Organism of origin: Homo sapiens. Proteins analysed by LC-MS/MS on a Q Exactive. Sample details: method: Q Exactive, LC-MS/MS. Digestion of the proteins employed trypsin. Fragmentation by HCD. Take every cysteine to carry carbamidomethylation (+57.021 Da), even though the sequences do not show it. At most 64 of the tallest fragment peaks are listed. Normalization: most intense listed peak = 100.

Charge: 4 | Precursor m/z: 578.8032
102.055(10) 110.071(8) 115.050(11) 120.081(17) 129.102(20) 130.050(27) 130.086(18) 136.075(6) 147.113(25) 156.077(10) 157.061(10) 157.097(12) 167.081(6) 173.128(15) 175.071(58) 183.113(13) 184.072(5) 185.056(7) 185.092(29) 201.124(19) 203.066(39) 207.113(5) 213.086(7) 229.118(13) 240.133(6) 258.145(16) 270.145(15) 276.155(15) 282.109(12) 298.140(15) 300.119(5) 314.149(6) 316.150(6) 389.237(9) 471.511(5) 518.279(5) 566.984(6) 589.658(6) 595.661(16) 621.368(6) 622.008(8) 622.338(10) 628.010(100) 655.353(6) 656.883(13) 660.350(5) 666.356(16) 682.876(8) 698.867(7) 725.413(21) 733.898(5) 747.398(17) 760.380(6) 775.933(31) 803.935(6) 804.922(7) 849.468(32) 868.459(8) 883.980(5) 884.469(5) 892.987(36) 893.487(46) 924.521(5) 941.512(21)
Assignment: DSLDPSFTHALRLVNQEIEK (99%)
Modifications: none
Elemental formula: C101H162N28O34
Precursor error: +1.2 ppm
Bond coverage: 14 of 19
Source protein: KH domain-containing, RNA-binding, signal transduction-associated protein 3 (KHDRBS3, O75525)
Position in protein: 14-33
Organism: Homo sapiens
Precursor neutral mass: 2311.184 Da
Order not fixed by the main ion series: D1-S2, L11-V14, N15-Q16
Annotation:
102.055 → E immonium
110.071 → H immonium
120.081 → F immonium
129.102 → y1-H2O
130.086 → y1-NH3
147.113 → y1
157.097 → internal PS-CO
167.081 → internal PS-H2O
173.128 → internal SL-CO
175.071 → a2
183.113 → internal SL-H2O
185.056 → b2-H2O
185.092 → internal PS
201.124 → internal SL
203.066 → b2
213.086 → internal DP
229.118 → internal LD
258.145 → y2-H2O
276.155 → y2
282.109 → internal DPS-H2O
298.140 → b3-H2O
300.119 → internal DPS
316.150 → b3
389.237 → y3
518.279 → y4
595.661 → y15³⁺
621.368 → y10²⁺
628.010 → y16³⁺
656.883 → y11²⁺
666.356 → y17³⁺
725.413 → y12²⁺
760.380 → y6
775.933 → y13²⁺
849.468 → y14²⁺
883.980 → y15-H2O²⁺
884.469 → y15-NH3²⁺
892.987 → y15²⁺
893.487 → y15²⁺+i
941.512 → y16²⁺